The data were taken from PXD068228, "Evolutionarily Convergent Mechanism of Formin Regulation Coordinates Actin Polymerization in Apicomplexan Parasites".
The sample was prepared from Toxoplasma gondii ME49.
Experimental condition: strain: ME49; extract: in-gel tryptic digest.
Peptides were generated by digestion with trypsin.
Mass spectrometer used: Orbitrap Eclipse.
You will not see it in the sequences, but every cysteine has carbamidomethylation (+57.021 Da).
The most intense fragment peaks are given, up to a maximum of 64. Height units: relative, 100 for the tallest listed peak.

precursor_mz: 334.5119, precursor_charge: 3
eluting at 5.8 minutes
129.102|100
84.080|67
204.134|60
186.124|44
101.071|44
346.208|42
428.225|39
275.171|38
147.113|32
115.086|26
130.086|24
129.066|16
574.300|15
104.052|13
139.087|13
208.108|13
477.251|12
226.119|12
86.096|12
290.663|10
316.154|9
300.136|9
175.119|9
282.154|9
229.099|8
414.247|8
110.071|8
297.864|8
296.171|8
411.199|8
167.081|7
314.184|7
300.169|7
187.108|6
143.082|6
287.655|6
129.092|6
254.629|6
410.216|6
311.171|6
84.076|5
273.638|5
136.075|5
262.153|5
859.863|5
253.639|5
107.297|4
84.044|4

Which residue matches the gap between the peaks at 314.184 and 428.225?
Subtraction gives 114.041, which matches the residue mass of asparagine (N) (114.043).

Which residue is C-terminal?
Lysine, i.e. K.

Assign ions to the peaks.
ion	m/z
y1-H2O+	129.10
immonium K-NH3	84.08
y2+	204.13
y2-H2O+	186.12
a2+	101.07
y4+	346.21
b5+	428.23
y3+	275.17
y1+	147.11
int(AA-CO)	115.09
y1-NH3+	130.09
b2+	129.07
y6+	574.30
immonium M	104.05
y5+	477.25
int(PMA)	300.14
int(PM)	229.10
b4-H2O+	296.17
b5-NH3+	411.20
b4+	314.18
int(GKN)	300.17
y2-NH3+	187.11
int(AA)	143.08
y6++	287.66
b6-NH3++	254.63
b5-H2O+	410.22

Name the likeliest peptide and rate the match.
GAGKNPMAAGK
Confidence in the match: confident
Also possible: none